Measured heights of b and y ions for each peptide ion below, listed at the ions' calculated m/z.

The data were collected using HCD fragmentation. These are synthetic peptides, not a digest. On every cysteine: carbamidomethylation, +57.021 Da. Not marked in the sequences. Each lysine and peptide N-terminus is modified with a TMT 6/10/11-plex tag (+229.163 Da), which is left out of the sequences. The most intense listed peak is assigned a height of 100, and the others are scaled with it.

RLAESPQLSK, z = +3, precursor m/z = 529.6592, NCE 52
    193.6393|45 [b1++]
    250.1813|7 [b2++]
    285.6999|12 [b3++]
    350.2212|30 [b4++]
    376.2757|60 [y1]
    386.2713|37 [b1]
    393.7372|12 [b5++]
    442.2636|10 [b6++]
    463.3078|100 [y2]
    499.3554|8 [b2]
    506.2929|4 [b7++]
    570.3925|11 [b3]
    576.3918|34 [y3]
    601.3531|4 [y9++]
    699.4351|24 [b4]
    704.4504|7 [y4]
    786.4671|6 [b5]

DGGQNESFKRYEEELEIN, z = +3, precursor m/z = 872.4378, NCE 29
    133.0608|73 [y1]
    246.1448|40 [y2]
    345.1971|100 [b1]
    402.2186|7 [b2]
    459.2401|7 [b3]
    587.2986|20 [b4]
    701.3416|40 [b5]
    711.3749|27 [b9++]
    789.4255|13 [b10++]
    830.3842|33 [b6]
    893.4647|20 [y12++]
    917.4162|7 [b7]
    935.4784|20 [b12++]
    999.9997|20 [b13++]
    1064.5210|47 [b14++]
    1107.5475|33 [y16++]
    1121.0630|20 [b15++]
    1136.0582|20 [y17++]
    1185.5844|100 [b16++]
    1242.1263|13 [b17++]

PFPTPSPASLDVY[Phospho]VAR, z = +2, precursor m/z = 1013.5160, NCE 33
    175.1190|28 [y1]
    246.1561|7 [y2]
    327.2230|3 [b1]
    345.2245|4 [y3]
    474.2914|100 [b2]
    571.3442|3 [b3]
    585.7814|2 [y10++]
    588.2542|6 [y4]
    672.3918|38 [b4]
    677.8238|4 [y12++]
    687.3226|49 [y5]
    802.3495|8 [y6]
    856.4766|16 [b6]
    915.4335|4 [y7]
    1002.4656|7 [y8]
    1024.5665|5 [b8]
    1073.5027|2 [y9]
    1111.5985|3 [b9]
    1170.5554|15 [y10]
    1224.6826|5 [b10]
    1257.5875|4 [y11]
    1339.7096|17 [b11]
    1354.6403|25 [y12]
    1438.7780|3 [b12]
    1455.6880|5 [y13]
    1552.7407|33 [y14]
    1681.8076|2 [b13]
    1699.8091|4 [y15]

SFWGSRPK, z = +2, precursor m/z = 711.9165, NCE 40
    317.2022|53 [b1]
    376.2757|50 [y1]
    464.2707|36 [b2]
    473.3285|100 [y2]
    475.7559|4 [b6++]
    480.2849|3 [y6++]
    650.3500|14 [b3]
    707.3714|14 [b4]
    716.4617|4 [y4]
    773.4831|13 [y5]
    794.4034|12 [b5]
    950.5046|11 [b6]
    959.5624|14 [y6]
    1106.6309|15 [y7]

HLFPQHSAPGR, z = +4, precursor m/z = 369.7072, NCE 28
    165.1002|9 [y3++]
    175.1190|12 [y1]
    184.1182|9 [b1++]
    232.1404|4 [y2]
    240.6602|8 [b2++]
    283.8157|2 [y8+++]
    312.6642|20 [y6++]
    314.1944|12 [b3++]
    329.1932|53 [y3]
    330.5221|6 [b6+++]
    359.5328|6 [b7+++]
    362.7208|3 [b4++]
    367.2291|100 [b1]
    376.6935|4 [y7++]
    383.2119|2 [b8+++]
    400.2303|22 [y4]
    425.2199|33 [y8++]
    426.7501|6 [b5++]
    480.3132|67 [b2]
    487.2623|41 [y5]
    495.2796|2 [b6++]
    498.7541|7 [y9++]
    624.3212|31 [y6]
    627.3816|25 [b3]
    752.3798|5 [y7]
    849.4326|2 [y8]
    852.4929|4 [b5]

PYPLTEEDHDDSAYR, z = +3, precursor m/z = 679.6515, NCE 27
    175.1190|25 [y1]
    338.1823|4 [y2]
    409.2194|5 [y3]
    432.1858|100 [y7++]
    489.6992|46 [y8++]
    490.2863|57 [b2]
    496.2514|40 [y4]
    554.2205|23 [y9++]
    587.3391|1 [b3]
    611.2784|32 [y5]
    618.7418|13 [y10++]
    656.3246|28 [b9++]
    669.2656|22 [y11++]
    700.4232|38 [b4]
    713.8380|31 [b10++]
    726.3053|52 [y6]
    771.3515|27 [b11++]
    774.3340|15 [y13++]
    801.4708|14 [b5]
    814.8675|7 [b12++]
    850.3860|9 [b13++]
    863.3642|22 [y7]
    930.5134|15 [b6]
    931.9177|4 [b14++]
    978.3912|14 [y8]
    1059.5560|9 [b7]
    1107.4337|8 [y9]
    1174.5829|24 [b8]
    1236.4763|4 [y10]
    1337.5240|4 [y11]

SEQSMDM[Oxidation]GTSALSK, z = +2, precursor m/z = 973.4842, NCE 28
    317.2022|13 [b1]
    376.2757|39 [y1]
    446.2448|29 [b2]
    463.3078|44 [y2]
    574.3034|26 [b3]
    576.3918|22 [y3]
    647.4290|12 [y4]
    661.3354|16 [b4]
    734.4610|23 [y5]
    792.3759|14 [b5]
    835.5087|6 [y6]
    892.5301|25 [y7]
    907.4029|100 [b6]
    1039.5656|36 [y8]
    1054.4382|7 [b7]
    1154.5924|9 [y9]
    1212.5074|4 [b9]
    1372.6649|5 [y11]
    1483.6606|6 [b12]
    1570.6926|4 [b13]

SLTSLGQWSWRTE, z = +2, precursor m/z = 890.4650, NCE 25
    249.1081|7 [y2]
    317.2022|18 [b1]
    405.2092|11 [y3]
    430.2863|37 [b2]
    531.3340|22 [b3]
    591.2885|9 [y4]
    618.3660|18 [b4]
    678.3206|19 [y5]
    731.4501|31 [b5]
    766.4146|73 [b11++]
    816.9384|100 [b12++]
    864.3999|14 [y6]
    916.5301|18 [b7]
    1049.4799|27 [y8]
    1102.6094|19 [b8]
    1189.6415|8 [b9]
    1249.5961|11 [y10]

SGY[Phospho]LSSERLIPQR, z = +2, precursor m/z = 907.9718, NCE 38
    175.1190|62 [y1]
    303.1775|5 [y2]
    317.2022|23 [b1]
    374.2237|16 [b2]
    391.7534|1 [y6++]
    400.2303|100 [y3]
    513.3143|20 [y4]
    543.3067|3 [y9++]
    595.2762|13 [b8++]
    599.8488|3 [y10++]
    617.2534|15 [b3]
    626.3984|22 [y5]
    651.8182|6 [b9++]
    708.3603|16 [b10++]
    730.3374|9 [b4]
    749.8743|2 [y12++]
    782.4995|8 [y6]
    817.3694|4 [b5]
    820.9160|11 [b12++]
    904.4015|2 [b6]
    911.5421|2 [y7]
    1033.4441|5 [b7]
    1085.6062|2 [y9]
    1189.5452|3 [b8]
    1198.6902|1 [y10]
    1302.6293|2 [b9]
    1415.7133|4 [b10]
    1640.8247|1 [b12]

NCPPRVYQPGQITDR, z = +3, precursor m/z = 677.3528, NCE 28
    175.1190|100 [y1]
    290.1459|2 [y2]
    344.2131|10 [b1]
    391.1936|2 [y3]
    393.7089|10 [y7++]
    427.7289|23 [b5++]
    477.2631|4 [b6++]
    504.2438|17 [b2]
    558.7947|5 [b7++]
    601.2966|2 [b3]
    622.8240|34 [b8++]
    632.3362|2 [y5]
    689.3577|3 [y6]
    699.8611|9 [b10++]
    715.3810|3 [y12++]
    763.8904|43 [b11++]
    786.4105|25 [y7]
    820.4324|12 [b12++]
    843.9227|7 [y14++]
    870.9563|6 [b13++]
    914.4690|4 [y8]
    928.4697|78 [b14++]
    1077.5323|4 [y9]
    1176.6007|5 [y10]
    1244.6407|2 [b8]

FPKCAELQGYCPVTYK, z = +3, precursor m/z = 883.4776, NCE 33
    376.2757|41 [y1]
    377.2386|40 [b1]
    416.2783|4 [b3++]
    418.7576|13 [y5++]
    474.2914|1 [b2]
    496.2936|7 [b4++]
    498.7729|14 [y6++]
    531.8121|10 [b5++]
    539.3391|37 [y2]
    596.3334|64 [b6++]
    640.3867|65 [y3]
    652.8755|34 [b7++]
    716.9048|64 [b8++]
    739.4551|13 [y4]
    745.4155|59 [b9++]
    826.9471|42 [b10++]
    831.5493|2 [b3]
    836.5079|100 [y5]
    906.9625|46 [b11++]
    996.5386|25 [y6]
    1005.0231|5 [b13++]
    1055.5469|3 [b14++]
    1062.6171|1 [b5]
    1136.5972|17 [y15++]
    1137.0786|14 [b15++]
    1159.6019|5 [y7]
    1191.6597|6 [b6]
    1216.6234|13 [y8]
    1304.7437|4 [b7]
    1344.6819|3 [y9]
    1432.8022|3 [b8]
    1457.7660|2 [y10]
    1489.8237|2 [b9]
    1652.8871|2 [b10]